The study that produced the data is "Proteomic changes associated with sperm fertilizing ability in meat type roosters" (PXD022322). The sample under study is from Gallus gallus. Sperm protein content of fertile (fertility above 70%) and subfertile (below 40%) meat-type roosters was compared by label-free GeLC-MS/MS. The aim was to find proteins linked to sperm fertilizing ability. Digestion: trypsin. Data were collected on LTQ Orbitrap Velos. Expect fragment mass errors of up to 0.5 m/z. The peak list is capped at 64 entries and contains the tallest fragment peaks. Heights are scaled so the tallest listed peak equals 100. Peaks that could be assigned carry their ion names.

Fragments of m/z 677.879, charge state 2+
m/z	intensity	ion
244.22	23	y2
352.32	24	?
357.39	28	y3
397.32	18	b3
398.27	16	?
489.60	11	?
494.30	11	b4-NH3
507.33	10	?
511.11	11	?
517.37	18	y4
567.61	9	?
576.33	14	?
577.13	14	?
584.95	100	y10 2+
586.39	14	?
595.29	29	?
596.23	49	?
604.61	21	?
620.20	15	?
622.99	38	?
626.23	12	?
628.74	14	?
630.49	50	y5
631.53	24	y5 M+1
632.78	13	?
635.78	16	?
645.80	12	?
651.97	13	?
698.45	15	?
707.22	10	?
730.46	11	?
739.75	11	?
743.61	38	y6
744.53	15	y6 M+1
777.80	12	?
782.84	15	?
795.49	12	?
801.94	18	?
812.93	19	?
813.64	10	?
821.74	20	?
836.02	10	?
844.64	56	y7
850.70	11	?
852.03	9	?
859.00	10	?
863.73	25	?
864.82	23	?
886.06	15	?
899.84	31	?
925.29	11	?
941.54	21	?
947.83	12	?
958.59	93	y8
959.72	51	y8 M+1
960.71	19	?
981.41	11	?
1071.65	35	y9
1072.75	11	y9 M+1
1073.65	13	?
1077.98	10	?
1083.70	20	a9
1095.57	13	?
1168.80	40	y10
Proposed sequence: WPLNTLLC(cam)LPK
ID confidence: secure, 99%
Competing matches: n/a
Monoisotopic mass: 1353.7479 Da | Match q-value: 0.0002 | Species: Gallus gallus | Order not shown by the fragments: P10-K11